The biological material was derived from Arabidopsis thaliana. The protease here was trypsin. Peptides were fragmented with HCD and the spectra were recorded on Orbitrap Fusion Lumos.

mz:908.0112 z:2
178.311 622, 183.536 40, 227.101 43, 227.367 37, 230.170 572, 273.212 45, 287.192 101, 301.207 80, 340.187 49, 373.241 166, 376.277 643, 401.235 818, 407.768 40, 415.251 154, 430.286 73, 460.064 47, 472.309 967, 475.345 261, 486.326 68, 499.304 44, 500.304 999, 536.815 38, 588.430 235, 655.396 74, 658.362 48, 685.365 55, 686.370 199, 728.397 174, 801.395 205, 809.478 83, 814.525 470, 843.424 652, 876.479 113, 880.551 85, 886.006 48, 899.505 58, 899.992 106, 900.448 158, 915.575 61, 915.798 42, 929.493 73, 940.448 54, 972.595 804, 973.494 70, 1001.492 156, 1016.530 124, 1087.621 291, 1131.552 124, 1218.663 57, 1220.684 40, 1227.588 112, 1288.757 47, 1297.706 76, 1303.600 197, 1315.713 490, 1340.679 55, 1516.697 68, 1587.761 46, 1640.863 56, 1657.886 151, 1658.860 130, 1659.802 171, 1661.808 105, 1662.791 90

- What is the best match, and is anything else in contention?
  [TMT6plex]-GNVPMN[Deamidated]GTPEIVK[TMT6plex]
Est. probability: 0.99

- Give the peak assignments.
  376.277: y1 +K[TMT6plex]
475.345: y2 +V
588.430: y3 +I
814.525: y5 +PE
915.575: y6 +T
972.595: y7 +G
1087.621: y8 +N[Deamidated]
1218.663: y9 +M
1315.713: y10 +P
658.362: y10^2
287.192: b1 +[TMT6plex]-G
401.235: b2 +N
500.304: b3 +V
728.397: b5 +PM
843.424: b6 +N[Deamidated]
900.448: b7 +G
1001.492: b8 +T
1227.588: b10 +PE
1340.679: b11 +I
1297.706: y10-H2O
373.241: a2
472.309: a3
973.494: a8
899.505: parent-NH3^2
227.101: PE internal
340.187: PEI internal
230.170: intact tag